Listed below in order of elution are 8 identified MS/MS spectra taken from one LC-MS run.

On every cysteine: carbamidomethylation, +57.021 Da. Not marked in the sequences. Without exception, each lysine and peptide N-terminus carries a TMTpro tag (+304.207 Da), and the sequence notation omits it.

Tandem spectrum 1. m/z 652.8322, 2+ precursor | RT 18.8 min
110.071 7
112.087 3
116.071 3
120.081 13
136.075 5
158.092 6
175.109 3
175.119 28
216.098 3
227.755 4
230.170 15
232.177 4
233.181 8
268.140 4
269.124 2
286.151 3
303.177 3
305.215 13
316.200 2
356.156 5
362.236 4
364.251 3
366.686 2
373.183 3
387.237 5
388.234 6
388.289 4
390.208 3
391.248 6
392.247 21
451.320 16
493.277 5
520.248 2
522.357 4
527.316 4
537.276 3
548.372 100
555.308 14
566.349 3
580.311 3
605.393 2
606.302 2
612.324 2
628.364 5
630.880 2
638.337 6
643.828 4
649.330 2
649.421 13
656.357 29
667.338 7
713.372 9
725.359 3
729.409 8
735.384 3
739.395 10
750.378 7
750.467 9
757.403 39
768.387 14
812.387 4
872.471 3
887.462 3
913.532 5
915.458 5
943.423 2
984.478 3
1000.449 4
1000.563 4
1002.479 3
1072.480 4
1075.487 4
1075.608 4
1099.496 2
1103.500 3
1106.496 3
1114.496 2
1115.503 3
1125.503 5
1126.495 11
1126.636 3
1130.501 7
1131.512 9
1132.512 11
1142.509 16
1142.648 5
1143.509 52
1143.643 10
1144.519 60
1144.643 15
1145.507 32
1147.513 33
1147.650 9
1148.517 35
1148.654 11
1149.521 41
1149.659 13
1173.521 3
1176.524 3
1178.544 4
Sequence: GMSSTFSQR
How sure: 90%
Other candidates: -
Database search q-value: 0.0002
Precursor neutral mass: 1303.650 Da
Fragment matches:
y1	175.12
b5	768.39
imm. F	120.08
cleaved tag	305.22
b5-H2O	750.38
b4	667.34
y1-NH3	158.09
b2	493.28
b6	915.46
y7	812.39
prec-H2O^2+	643.83
b1	362.24
y2	303.18
y3	390.21
b7-H2O	984.48
y3-NH3	373.18
b3	580.31
a6	887.46
y2-NH3	286.15
y4	537.28
y6	725.36
b7	1002.48
imm. R-NH3	112.09
y8	943.42
b4-H2O	649.33
y4-NH3	520.25

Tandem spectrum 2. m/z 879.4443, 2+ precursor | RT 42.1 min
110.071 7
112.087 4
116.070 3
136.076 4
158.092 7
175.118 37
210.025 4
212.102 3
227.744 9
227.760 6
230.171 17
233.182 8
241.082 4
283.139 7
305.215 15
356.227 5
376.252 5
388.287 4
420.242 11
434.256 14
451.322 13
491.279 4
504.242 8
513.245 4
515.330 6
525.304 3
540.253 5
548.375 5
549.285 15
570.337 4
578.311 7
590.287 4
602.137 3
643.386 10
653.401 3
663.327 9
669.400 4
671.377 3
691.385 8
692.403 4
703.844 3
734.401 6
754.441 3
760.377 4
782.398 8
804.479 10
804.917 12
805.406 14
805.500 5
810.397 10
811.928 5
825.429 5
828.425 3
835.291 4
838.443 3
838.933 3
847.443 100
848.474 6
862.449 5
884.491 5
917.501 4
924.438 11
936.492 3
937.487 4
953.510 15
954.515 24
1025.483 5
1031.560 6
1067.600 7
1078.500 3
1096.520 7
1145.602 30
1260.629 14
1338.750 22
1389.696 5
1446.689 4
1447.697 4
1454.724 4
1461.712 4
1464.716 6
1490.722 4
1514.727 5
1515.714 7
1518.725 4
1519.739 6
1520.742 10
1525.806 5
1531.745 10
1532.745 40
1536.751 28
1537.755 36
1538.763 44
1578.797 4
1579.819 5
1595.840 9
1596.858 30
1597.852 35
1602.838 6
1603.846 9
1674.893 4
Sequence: EDNFNTAM[+15.9949]QVLR
How sure: 90%
Other candidates: -
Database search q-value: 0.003
Precursor neutral mass: 1756.874 Da
Fragment matches:
prec-CH4SO^2+	847.44
y1	175.12
y10-CH4SO	1145.60
b2	549.29
cleaved tag	305.22
b1	434.26
y11-CH4SO	1260.63
b5	924.44
b4	810.40
b3	663.33
a4	782.40
y1-NH3	158.09
b7	1096.52
y4	515.33
y9-CH4SO	1031.56
y8-CH4SO	884.49
b6	1025.48
y6-CH4SO	669.40
imm. R-NH3	112.09
b7-H2O	1078.50

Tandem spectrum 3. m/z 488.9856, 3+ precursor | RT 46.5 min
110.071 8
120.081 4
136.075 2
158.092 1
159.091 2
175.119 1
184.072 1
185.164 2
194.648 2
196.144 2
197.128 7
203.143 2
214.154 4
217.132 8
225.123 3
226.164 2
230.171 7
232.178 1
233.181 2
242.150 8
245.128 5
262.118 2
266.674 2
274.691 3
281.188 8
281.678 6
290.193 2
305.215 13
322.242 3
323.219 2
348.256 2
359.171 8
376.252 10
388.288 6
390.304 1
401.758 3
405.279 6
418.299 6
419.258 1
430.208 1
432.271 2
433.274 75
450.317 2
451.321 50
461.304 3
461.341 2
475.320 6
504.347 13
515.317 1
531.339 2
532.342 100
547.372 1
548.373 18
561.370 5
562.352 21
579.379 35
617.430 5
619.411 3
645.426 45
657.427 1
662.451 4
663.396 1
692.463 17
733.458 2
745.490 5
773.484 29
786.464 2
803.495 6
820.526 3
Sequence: QVLQIQK
How sure: 99%
Other candidates: -
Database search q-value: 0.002
Precursor neutral mass: 1463.935 Da
Fragment matches:
b2	532.34
b1	433.27
y1	451.32
b3	645.43
y2	579.38
b4	773.48
y2-NH3	562.35
y3	692.46
a2	504.35
cleaved tag	305.22
internal LQ	242.15
a1	405.28
y4-NH3	803.50
y2-NH3^2+	281.68
y2-H2O	561.37
a3	617.43
a4	745.49
internal LQ-CO	214.15
y4	820.53
y2^2+	290.19
y1^2+	226.16
b2-NH3	515.32

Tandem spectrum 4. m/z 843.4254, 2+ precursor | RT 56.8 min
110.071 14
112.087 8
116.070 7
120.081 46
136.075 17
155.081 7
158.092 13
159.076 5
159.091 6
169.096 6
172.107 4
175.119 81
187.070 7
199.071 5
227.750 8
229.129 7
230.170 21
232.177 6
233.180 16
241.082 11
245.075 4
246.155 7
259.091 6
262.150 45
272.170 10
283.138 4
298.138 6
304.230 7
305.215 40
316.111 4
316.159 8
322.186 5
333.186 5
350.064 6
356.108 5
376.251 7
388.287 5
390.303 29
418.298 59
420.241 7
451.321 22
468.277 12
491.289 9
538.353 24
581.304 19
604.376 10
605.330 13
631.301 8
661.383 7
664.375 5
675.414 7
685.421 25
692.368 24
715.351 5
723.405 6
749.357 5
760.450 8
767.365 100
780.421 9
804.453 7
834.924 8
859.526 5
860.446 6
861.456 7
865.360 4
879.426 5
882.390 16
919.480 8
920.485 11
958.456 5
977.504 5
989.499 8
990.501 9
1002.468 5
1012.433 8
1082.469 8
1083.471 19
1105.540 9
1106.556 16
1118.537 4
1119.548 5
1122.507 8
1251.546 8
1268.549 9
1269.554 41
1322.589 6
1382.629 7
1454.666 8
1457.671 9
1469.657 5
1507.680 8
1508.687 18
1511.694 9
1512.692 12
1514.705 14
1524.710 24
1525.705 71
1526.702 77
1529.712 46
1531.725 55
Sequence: LWAEDGEFTSAR
How sure: 99%
Other candidates: -
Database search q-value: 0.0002
Precursor neutral mass: 1684.836 Da
Fragment matches:
y7	767.37
y1	175.12
b1	418.30
imm. F	120.08
cleaved tag	305.22
a1	390.30
y5	581.30
y8	882.39
y1-NH3	158.09
b2	604.38
y11	1268.55
b7	1105.54
b5	919.48
y3-NH3	316.16
imm. R-NH3	112.09
y10	1082.47
b3	675.41
y2-NH3	229.13
b4	804.45
y2	246.16
imm. W	159.09
y7-H2O	749.36
y3	333.19
internal AED	316.11
y8-NH3	865.36
Apparently also in the isolation window: AM[+15.9949]LSGPGQFAENETNEVNFR (3+), giving y2 322.19, b5 780.42, y7 879.43, y9 1122.51, y11 1322.59, y12 1469.66

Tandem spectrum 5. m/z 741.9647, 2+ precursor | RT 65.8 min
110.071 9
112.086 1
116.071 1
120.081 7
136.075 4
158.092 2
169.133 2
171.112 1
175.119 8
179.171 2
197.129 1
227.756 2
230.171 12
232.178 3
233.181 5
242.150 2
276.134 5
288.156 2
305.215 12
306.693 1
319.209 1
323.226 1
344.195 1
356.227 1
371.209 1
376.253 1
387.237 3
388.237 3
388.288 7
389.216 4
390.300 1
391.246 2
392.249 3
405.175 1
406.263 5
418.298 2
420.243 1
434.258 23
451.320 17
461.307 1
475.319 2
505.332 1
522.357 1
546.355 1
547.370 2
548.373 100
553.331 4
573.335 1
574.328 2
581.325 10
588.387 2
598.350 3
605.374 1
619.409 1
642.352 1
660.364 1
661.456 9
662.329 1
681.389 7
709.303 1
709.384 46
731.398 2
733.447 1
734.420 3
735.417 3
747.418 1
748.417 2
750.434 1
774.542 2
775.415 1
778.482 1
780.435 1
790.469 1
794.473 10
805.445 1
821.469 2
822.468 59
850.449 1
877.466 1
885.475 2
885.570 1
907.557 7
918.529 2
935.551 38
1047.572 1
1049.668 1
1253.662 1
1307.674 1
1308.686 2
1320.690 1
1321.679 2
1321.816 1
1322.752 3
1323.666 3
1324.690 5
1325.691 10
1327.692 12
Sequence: EFQLIPK
How sure: 99%
Other candidates: -
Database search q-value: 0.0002
Precursor neutral mass: 1481.915 Da
Fragment matches:
y2	548.37
b4	822.47
b3	709.38
b5	935.55
b1	434.26
y1	451.32
cleaved tag	305.22
b2	581.33
a4	794.47
y3	661.46
a5	907.56
a3	681.39
imm. F	120.08
a1	406.26
internal FQ	276.13
a2	553.33
internal FQL	389.22
y4	774.54
b5-NH3	918.53
internal QL	242.15
y6	1049.67
y5-NH3	885.57
prec-NH3^2+	733.45
b4-NH3	805.45

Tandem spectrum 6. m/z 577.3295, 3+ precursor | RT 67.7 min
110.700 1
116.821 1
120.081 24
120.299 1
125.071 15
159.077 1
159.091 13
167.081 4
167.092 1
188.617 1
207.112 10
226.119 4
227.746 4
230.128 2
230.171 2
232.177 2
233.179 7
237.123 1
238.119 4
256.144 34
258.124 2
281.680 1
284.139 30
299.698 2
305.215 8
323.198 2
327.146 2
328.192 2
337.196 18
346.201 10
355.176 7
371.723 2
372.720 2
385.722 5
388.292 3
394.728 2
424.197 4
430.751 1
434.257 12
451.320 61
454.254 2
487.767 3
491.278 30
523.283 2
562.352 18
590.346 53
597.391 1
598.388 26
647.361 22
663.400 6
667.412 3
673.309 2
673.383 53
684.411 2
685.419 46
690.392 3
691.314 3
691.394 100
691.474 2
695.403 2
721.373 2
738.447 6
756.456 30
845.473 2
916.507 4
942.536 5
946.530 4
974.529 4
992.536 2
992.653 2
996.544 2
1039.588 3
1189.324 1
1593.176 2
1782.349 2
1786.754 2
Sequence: EGVTPWASFK
How sure: 99%
Other candidates: -
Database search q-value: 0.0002
Precursor neutral mass: 1728.967 Da
Fragment matches:
b4	691.39
y1	451.32
b3	590.35
b4-H2O	673.38
y3	685.42
internal PW-CO	256.14
internal PW	284.14
y4	756.46
b2	491.28
y2	598.39
imm. F	120.08
a3	562.35
imm. W	159.09
b1	434.26
cleaved tag	305.22
internal PWA	355.18
a4	663.40
y4-H2O	738.45
y5	942.54
a6	946.53
b6	974.53
y3-H2O	667.41
y6	1039.59
internal WA-CO	230.13
y2^2+	299.70
internal WA	258.12
internal AS	159.08

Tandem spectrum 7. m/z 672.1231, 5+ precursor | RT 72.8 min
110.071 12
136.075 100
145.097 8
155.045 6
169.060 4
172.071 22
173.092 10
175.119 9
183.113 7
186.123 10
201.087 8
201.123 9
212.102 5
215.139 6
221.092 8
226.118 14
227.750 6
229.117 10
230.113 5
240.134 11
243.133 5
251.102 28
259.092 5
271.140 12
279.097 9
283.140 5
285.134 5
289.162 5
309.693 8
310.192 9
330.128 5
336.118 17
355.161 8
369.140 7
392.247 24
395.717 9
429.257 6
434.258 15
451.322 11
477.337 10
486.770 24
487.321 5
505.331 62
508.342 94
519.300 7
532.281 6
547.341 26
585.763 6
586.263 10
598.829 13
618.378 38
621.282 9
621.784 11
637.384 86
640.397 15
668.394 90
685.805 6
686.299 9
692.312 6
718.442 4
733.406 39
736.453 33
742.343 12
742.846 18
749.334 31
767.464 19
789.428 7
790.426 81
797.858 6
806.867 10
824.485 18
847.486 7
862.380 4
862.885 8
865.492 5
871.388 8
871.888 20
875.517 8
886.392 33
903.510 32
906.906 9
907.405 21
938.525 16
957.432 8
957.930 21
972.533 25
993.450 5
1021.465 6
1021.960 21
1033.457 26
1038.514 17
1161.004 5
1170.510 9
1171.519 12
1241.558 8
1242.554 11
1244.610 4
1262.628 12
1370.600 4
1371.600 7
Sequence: SIYVGNVDYGATAEELEAHFHGCGSVNR
How sure: 99%
Other candidates: -
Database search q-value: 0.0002
Precursor neutral mass: 3355.579 Da
Fragment matches:
imm. Y	136.08
b3	668.39
b2	505.33
y8	886.39
y7	749.33
y9	1033.46
b1	392.25
b4	767.46
b5	824.49
y13^2+ iso1	742.85
internal DYG	336.12
b6	938.53
a3	640.40
imm. H	110.07
y13^2+	742.34
y10 iso1	1171.52
internal VGN	271.14
y11 iso1	1242.55
y11^2+ iso1	621.78
y14^2+	806.87
a2	477.34
y10	1170.51
y11^2+	621.28
y1	175.12
y16^2+	906.91
y17^2+	957.43
y11	1241.56
y15^2+	871.39
y15-NH3^2+	862.89
y12 iso1	1371.60
y12^2+	685.81
y14-H2O^2+	797.86
y10^2+	585.76
y19^2+	1021.47
y5	532.28
y6	692.31
b2-H2O	487.32
internal GAT	230.11
internal AEE	330.13
internal GAT-H2O	212.10
y2	289.16
y15-H2O^2+	862.38
y12	1370.60

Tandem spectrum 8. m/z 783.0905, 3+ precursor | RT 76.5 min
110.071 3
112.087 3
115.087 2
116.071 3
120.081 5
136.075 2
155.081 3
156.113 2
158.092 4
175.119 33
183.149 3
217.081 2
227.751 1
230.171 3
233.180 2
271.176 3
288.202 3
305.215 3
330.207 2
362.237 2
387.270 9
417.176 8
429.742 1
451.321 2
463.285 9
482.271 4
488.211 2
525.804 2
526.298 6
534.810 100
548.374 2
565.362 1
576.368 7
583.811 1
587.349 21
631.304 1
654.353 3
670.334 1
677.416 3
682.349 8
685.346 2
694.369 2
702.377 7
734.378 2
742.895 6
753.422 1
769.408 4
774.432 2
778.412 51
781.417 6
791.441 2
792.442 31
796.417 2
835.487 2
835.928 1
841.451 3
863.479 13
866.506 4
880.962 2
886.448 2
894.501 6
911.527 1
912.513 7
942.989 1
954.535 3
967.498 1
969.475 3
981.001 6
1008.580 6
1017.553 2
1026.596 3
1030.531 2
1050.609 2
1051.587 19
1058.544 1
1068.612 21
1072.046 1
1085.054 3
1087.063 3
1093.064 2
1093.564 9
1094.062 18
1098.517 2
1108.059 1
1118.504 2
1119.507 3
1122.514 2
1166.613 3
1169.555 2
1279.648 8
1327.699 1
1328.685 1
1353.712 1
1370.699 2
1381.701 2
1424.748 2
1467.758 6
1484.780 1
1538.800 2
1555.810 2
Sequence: GTITDAPGFDPLRDAEVLR
How sure: 99%
Other candidates: -
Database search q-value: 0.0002
Precursor neutral mass: 2346.250 Da
Fragment matches:
y9^2+	534.81
y14^2+	778.41
y1	175.12
b5	792.44
y5	587.35
y9	1068.61
y9-NH3	1051.59
b6	863.48
y3	387.27
b2	463.29
internal PGFD	417.18
b10	1279.65
internal PLRDAE	682.35
y6	702.38
b3	576.37
y9-NH3^2+	526.30
y13-NH3	1467.76
y13^2+	742.90
b16^2+	981.00
imm. F	120.08
internal DPLR	482.27
y14-H2O^2+	769.41
y1-NH3	158.09
y2-NH3	271.18
y7-NH3	841.45
b4	677.42
internal PG	155.08
y8-NH3	954.54
imm. R-NH3	112.09
y10-NH3	1166.61
y2	288.20
cleaved tag	305.22
b18^2+	1087.06
b1	362.24
b17^2+	1030.53
y13-NH3^2+	734.38
b14^2+	880.96
y6-NH3	685.35
a3	548.37
y9-H2O	1050.61
y12-NH3	1370.70
y14-NH3	1538.80
y12^2+	694.37
y16^2+	886.45
b5-H2O	774.43
y9-H2O^2+	525.80
b8	1017.55
internal TD	217.08
a6	835.49
y14	1555.81
y13	1484.78
y10-NH3^2+	583.81
y17^2+	942.99
y15^2+	835.93
y7^2+	429.74

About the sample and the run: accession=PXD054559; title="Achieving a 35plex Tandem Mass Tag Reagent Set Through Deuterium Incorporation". Material from Homo sapiens was analysed. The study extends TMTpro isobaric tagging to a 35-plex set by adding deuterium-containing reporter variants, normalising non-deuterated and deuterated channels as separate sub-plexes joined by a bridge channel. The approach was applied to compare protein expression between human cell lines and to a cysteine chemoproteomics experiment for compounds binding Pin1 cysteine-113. Experimental condition: material: cells. The protease here was trypsin. Spectra were acquired by HCD fragmentation.